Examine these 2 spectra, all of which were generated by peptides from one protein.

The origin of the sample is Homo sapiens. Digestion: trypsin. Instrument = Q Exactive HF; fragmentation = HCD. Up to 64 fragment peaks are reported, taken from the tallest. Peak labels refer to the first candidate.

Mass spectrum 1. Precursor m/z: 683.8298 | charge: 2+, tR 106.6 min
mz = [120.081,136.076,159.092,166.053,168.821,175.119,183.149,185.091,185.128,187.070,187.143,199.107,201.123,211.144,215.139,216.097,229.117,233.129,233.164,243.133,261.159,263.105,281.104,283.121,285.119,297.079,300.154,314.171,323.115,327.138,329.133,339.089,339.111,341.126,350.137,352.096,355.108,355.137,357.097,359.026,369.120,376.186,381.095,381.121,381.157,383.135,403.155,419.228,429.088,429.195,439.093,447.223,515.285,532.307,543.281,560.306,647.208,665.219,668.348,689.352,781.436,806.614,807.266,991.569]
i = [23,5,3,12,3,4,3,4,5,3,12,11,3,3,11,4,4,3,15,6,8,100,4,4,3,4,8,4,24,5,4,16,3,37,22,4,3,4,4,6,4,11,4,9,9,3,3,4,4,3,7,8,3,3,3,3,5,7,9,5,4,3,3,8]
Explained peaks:
ion	m/z
y1	166.053
y2	263.105
y3	350.137
b2	261.159
b3	376.186
b4	447.223
b5	560.306
b6	689.352
y2-CH4SO	199.107
a2	233.164
a4	419.228
internal LDA	300.154
internal ALE	314.171
internal DALE	429.195
immonium F	120.081
Likeliest peptide: FLDALELSQSPM[Oxidation]
ID confidence: secure

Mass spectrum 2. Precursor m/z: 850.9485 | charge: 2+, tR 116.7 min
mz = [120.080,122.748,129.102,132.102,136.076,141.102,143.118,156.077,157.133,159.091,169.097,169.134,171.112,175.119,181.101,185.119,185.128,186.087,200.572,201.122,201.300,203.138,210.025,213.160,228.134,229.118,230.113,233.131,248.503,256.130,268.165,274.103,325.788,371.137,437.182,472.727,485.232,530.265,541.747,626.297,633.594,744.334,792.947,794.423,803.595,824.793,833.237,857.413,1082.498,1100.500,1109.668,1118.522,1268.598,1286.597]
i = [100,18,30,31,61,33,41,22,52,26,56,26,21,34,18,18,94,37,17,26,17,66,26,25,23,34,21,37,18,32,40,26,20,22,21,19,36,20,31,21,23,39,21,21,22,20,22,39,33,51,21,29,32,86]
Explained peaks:
ion	m/z
y1	132.102
y2	203.138
b2	171.112
b3	228.134
b5	485.232
b7	744.334
b8	857.413
b11	1118.522
b13	1286.597
y2-H2O	185.128
b11-H2O	1100.500
b13-H2O	1268.598
a2	143.118
internal SPA	256.130
internal PAV	268.165
Likeliest peptide: GLGQEC[Carbamidomethyl]VLSSSPAVLAL
ID confidence: secure

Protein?
DNA-dependent protein kinase catalytic subunit (PRKDC, P78527).